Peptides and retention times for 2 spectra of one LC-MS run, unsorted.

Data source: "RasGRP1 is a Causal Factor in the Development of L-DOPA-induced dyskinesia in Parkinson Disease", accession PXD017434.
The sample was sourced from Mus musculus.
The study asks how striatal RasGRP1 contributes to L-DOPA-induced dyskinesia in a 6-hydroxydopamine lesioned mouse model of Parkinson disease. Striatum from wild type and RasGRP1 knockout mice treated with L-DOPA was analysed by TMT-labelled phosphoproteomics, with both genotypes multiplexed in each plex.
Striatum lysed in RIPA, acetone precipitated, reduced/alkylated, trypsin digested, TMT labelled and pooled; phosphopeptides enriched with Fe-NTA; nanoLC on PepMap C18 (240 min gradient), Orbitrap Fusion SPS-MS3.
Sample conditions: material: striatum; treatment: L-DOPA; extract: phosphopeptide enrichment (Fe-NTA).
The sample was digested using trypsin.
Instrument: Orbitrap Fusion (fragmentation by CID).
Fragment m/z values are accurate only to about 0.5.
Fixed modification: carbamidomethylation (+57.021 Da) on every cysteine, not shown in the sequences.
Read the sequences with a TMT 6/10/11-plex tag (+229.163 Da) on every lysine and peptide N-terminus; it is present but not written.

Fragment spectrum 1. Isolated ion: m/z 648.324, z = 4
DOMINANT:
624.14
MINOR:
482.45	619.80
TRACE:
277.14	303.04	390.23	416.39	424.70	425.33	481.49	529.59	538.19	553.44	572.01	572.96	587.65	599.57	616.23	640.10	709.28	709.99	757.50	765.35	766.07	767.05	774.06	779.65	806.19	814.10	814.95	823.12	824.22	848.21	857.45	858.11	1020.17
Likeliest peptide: TCKDPIEDINS(+79.97)PEHIQR - high, 99%
Fragment assignments:
ion	m/z
parent-H3PO4^4+	624.14
b4^2+	482.45
y6^2+	390.23
y6	779.65
b11-H3PO4^2+	857.45
y13-H3PO4^2+	765.35
y4	553.44
tR = 88.1 min

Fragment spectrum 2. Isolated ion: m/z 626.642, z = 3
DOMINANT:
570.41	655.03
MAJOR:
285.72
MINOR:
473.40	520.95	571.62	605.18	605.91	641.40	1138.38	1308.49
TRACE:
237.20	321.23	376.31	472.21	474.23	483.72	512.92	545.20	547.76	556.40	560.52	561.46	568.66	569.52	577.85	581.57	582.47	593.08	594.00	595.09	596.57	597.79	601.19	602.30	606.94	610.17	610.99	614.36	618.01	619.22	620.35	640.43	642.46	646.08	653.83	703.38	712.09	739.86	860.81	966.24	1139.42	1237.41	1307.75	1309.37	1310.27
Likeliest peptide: DMS(+79.97)PPEGDVAPPK - high, 99%
Fragment assignments:
ion	m/z
b10^2+	655.03
y3^2+	285.72
b10-H3PO4^2+	605.91
b10	1308.49
y2	473.40
y4	641.40
b8-H3PO4^2+	520.95
b8	1138.38
b8^2+ or y9^2+	569.52
b10 isotope	1309.37
b9^2+	619.22
y4 isotope	642.46
b9	1237.41
y4^2+	321.23
b9-H2O^2+	610.17
y1	376.31
b6	966.24
b3-H3PO4	545.20
y2 isotope	474.23
tR = 103.5 min